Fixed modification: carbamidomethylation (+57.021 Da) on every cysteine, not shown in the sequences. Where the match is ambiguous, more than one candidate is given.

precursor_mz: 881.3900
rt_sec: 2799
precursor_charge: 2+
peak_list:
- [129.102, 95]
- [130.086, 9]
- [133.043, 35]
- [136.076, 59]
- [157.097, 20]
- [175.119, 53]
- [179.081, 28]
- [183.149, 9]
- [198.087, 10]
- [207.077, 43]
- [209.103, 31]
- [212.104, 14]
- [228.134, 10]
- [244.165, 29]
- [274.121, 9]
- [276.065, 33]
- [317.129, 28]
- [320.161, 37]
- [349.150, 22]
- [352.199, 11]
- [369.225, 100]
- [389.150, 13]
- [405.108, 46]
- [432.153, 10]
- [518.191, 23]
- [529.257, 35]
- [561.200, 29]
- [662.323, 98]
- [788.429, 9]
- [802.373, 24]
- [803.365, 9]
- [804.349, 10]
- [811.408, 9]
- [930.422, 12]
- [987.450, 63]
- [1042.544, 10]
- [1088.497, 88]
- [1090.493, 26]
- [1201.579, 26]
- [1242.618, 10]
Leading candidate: [+43.0058]-LCDELTGQCICPPR (99%)
Chemical formula: C70H116N22O25S3
Theoretical neutral mass: 1760.7644 Da
Mass error: +0.6 ppm
Intensity explained: 60%
Protein: Laminin subunit alpha-5 (LAMA5, O15230)
Protein positions: 1490-1503
Precursor neutral mass: 1760.765 Da
What each peak is:
y3 369.225
a1 129.102
y9 1088.497
y8 987.450
y1 175.119
int. CDE 405.108
C(cam) immonium 133.043
y4 529.257
int. CD 276.065
b4 561.200
b2 317.129
y10 1201.579
y6 802.373
int. CDEL 518.191
b1 157.097
y7 930.422
y3-NH3 352.199
b3 432.153
int. CI 274.121

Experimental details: The analysed material came from Homo sapiens. Sample conditions: material: lung tissue; clinical group: adjacent non-tumor lung; method: label-free LC-MS/MS, Q Exactive, basic reversed-phase fractionation; fraction: bRPLC fraction 12. The proteins had been digested by trypsin. Fragment ions were generated by HCD.